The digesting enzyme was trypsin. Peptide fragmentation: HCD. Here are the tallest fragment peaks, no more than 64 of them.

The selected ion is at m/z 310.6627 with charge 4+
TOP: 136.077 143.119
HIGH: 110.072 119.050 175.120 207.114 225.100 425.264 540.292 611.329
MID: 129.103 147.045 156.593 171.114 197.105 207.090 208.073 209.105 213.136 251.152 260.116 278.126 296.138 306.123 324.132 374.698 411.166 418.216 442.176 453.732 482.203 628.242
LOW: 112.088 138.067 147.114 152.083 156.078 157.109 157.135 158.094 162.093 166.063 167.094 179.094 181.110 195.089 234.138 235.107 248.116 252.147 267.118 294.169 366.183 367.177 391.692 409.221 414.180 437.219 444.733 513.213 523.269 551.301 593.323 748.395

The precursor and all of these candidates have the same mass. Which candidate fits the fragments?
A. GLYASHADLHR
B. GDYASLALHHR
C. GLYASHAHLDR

Best fit: A

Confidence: secure, 99%
Annotated peaks:
y1 +R 175.120
y2++ +H 156.593
y3 +L 425.264
y3++ 213.136
y4 +D 540.292
y5 +A 611.329
y6 +H 748.395
y6++ 374.698
y7++ +S 418.216
y8++ +A 453.732
b2 +GL 171.114
y1-H2O 157.109
y1-NH3 158.094
y2-H2O 294.169
y4-NH3 523.269
y5-H2O 593.323
y6-NH3++ 366.183
a2 143.119
int(HA-CO) 181.110
int(SH-CO) 197.105
int(SH-H2O) 207.090
int(YA-CO) 207.114
int(HA) 209.105
int(SH) 225.100
int(YA) 235.107
int(LH) 251.152
int(ASH-H2O) 278.126
int(ASH) 296.138
int(HAD) 324.132
int(ASHA) 367.177
int(SHAD) 411.166
int(HADL) 437.219
imm H 110.072
imm R-NH3 112.088
imm Y 136.077